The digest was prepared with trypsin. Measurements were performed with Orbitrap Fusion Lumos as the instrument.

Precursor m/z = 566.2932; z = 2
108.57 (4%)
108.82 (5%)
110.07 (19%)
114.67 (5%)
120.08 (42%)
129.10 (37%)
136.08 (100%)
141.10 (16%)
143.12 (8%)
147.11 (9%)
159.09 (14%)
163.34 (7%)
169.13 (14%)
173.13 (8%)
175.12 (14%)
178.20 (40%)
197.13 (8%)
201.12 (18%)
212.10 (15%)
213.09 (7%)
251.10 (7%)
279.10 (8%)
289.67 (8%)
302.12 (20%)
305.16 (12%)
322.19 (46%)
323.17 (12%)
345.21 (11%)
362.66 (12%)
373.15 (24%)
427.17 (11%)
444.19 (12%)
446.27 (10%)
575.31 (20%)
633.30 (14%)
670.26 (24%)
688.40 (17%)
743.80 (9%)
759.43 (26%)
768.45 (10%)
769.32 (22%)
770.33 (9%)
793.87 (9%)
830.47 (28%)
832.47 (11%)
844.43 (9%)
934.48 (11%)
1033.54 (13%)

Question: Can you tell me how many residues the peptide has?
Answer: Its length is 10 residues.

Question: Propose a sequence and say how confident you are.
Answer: (ac)-MQAALEVTAR (prob. 99%)

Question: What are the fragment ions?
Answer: [(830.47, "y8+"), (759.43, "y7+"), (373.15, "b3+"), (575.31, "y5+"), (302.12, "b2+"), (688.40, "y6+"), (175.12, "y1+"), (444.19, "b4+"), (446.27, "y4+")]

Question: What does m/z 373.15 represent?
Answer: The annotation at m/z 373.15 is b3+, which stands for the first 3 residues (MQA), charge 1+.